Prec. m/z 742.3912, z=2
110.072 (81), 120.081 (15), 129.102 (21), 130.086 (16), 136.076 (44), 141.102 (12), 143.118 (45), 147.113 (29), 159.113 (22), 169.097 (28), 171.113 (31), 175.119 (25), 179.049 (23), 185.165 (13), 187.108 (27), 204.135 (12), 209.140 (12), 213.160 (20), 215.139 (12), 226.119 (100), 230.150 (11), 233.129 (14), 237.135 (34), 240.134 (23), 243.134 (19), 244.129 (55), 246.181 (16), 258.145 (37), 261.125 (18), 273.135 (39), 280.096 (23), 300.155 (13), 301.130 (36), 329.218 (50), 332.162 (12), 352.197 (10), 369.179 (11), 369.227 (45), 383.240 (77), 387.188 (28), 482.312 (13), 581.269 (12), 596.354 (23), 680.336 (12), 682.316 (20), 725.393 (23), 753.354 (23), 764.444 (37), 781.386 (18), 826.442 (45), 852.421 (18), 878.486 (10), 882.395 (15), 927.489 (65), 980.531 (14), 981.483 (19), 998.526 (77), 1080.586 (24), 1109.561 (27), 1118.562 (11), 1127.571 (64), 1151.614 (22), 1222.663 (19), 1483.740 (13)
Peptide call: VSGLEATTENVHVK
Match confidence: 99%
Chemical formula: C63H106N18O23 | Intensity explained: 60% | Cleavages seen: 12 of 13 | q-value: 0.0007 | Observed mass: 1482.768 Da | Termini: one end was not made by the enzyme | Residues the ladder does not order: V1-S2
Peak identities: y1 (147.11), y2 (246.18), y3 (383.24), y4 (482.31), y5 (596.35), y6 (725.39), y7 (826.44), y8 (927.49), y9 (998.53), y10 (1127.57), b2 (187.11), b3 (244.13), y1-H2O (129.10), y1-NH3 (130.09), y10-H2O (1109.56), b2-H2O (169.10), b3-H2O (226.12), a2 (159.11), internal GL-CO (143.12), internal GL (171.11), internal VH-CO (209.14), internal LE-CO (215.14), internal VH (237.14), internal SGL-H2O (240.13), internal LE (243.13), internal SGL (258.15), internal GLE (300.16), internal SGLE (387.19), imm(H) (110.07)

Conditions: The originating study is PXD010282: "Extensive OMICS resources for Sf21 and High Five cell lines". The study covers Spodoptera frugiperda and Trichoplusia ni. Sample conditions: strain: Sf21; material: cells; extract: tryptic peptides, high pH reversed-phase prefractionated; method: MaxQuant Andromeda peak list, HCD FTMS. The digesting enzyme was trypsin. Fragments with a clear isotope pattern were recalculated as singly charged ions.